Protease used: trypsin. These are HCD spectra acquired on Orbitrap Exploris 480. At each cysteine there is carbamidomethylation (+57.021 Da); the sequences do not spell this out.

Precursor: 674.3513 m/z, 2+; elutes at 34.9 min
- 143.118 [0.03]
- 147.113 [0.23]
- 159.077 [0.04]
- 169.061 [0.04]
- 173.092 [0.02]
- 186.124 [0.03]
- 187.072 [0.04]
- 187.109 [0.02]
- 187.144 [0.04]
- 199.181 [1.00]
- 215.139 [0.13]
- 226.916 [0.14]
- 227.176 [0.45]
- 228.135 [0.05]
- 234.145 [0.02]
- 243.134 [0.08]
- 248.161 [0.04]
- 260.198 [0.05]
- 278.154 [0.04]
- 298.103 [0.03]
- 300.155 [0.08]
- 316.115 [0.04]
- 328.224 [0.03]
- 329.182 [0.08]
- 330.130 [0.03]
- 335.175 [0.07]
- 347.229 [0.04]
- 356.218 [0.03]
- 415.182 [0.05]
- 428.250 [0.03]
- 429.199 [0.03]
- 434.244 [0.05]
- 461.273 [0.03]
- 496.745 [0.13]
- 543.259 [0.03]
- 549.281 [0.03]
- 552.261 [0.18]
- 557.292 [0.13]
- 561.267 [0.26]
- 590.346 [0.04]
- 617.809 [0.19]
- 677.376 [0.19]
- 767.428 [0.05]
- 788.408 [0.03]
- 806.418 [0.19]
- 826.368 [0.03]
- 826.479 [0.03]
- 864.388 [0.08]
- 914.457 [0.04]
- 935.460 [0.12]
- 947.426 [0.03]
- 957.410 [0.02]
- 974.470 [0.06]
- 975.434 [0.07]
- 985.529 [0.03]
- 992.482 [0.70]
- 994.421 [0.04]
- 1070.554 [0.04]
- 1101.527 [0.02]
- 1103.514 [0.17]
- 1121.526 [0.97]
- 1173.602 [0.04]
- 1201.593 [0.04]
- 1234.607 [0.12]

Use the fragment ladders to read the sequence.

Precursor m/z 674.3513 at 2+ works out to 1346.688 Da neutral mass.

y series, read from the C-terminus, beginning at water plus a proton (19.018):
y1 147.113: +128.095 = K
y2 278.154: +131.041 = M
y3 335.175: +57.021 = G
y4 434.244: +99.069 = V
y5 590.346: +156.102 = R
y6 677.376: +87.030 = S
y7 806.418: +129.042 = E
y8 935.460: +129.042 = E
y9 992.482: +57.022 = G
y10 1121.526: +129.044 = E
y11 1234.607: +113.081 = L/I
End of the y ladder to MH+: 113.09 = L/I

b series, read from the N-terminus, beginning at a proton (1.007):
b2 227.176: +226.169 = a mass that would fit L/I + L/I
b3 356.218: +129.042 = E
b? 914.457: +558.239 = an unread stretch
b? 1070.554: +156.097 = a gap that may be R, or G + V (this step gives no order)
b? 1201.593: +131.039 = M
Gap between the last b ion and the whole peptide (MH+, less water): 128.09 = K

Peptide: LLEGEESRVGMK | calculated mass: 1346.686 Da. Caveat: nothing in these steps tells L from I.

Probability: 99%
Peak annotations: a2 199.181; y10 1121.526; y9 992.482; b2 227.176; y10^2 561.267; y1 147.113; y7 806.418; y6 677.376; y11^2 617.809; y10-H2O^2 552.261; y10-H2O 1103.514; y9^2 496.745; LE-CO internal 215.139; y11 1234.607; y8 935.460; LE internal 243.134; LEG internal 300.155; y3 335.175; y9-H2O 974.470; y4 434.244; b8 914.457; y2 278.154; EG internal 187.072; b10 1070.554; b11 1201.593; EGE internal 316.115; y5 590.346; EG-H2O internal 169.061; EG-CO internal 159.077; a11 1173.602; EGE-H2O internal 298.103; a3 328.224; b3 356.218; LEGE internal 429.199; y7-H2O 788.408